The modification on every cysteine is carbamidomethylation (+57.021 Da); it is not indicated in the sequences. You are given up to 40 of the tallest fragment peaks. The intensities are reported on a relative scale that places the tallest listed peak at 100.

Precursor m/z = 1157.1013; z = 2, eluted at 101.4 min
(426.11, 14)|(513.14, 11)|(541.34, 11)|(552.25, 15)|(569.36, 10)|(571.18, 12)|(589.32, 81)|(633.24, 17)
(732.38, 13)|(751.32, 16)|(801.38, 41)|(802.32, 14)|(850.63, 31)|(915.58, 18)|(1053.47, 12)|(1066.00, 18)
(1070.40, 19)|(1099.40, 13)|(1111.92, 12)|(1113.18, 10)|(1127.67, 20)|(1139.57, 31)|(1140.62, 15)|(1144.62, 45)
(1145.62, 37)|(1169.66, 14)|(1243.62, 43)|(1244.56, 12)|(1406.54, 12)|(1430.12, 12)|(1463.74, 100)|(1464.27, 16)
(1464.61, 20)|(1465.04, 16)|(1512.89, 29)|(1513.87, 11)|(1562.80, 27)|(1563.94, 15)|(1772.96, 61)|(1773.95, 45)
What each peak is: 633.24 = y6 | 801.38 = y8 | 915.58 = y9 | 1144.62 = y12 | 1243.62 = y13 | 1406.54 = y14 | 1463.74 = y15 | 732.38 = y15^2 | 1562.80 = y16 | 1772.96 = y18 | 541.34 = b6 | 751.32 = b8 | 850.63 = b9 | 1169.66 = b12 | 1512.89 = b16 | 1127.67 = y12-17 | 513.14 = a6 | 1070.40 = b11 or y11-17 | 802.32 = y8 iso1 | 1145.62 = y12 iso1 | 1244.56 = y13 iso1 | 1513.87 = b16 iso1 | 1563.94 = y16 iso1 | 1773.95 = y18 iso1
Assignment: VPSGLSPLVGYVGTANPANIDGSK
Certainty: 0.90
Close rivals: none in contention
Monoisotopic mass: 2312.2012 Da
Mass error: -5.7 ppm
Explained intensity: 68%
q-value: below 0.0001
Taxon: Prymnesium parvum
Measured neutral mass: 2312.188 Da

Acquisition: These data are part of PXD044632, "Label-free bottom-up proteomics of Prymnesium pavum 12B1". Material from Prymnesium parvum was analysed. Experimental condition: strain: 12B1; material: lyophilized cell pellet; extract: tryptic peptides (urea/SDS lysate). Digestion was done with trypsin. The spectra come from Orbitrap Fusion, and fragmentation was by CID. Expect fragment mass errors of up to 0.5 m/z.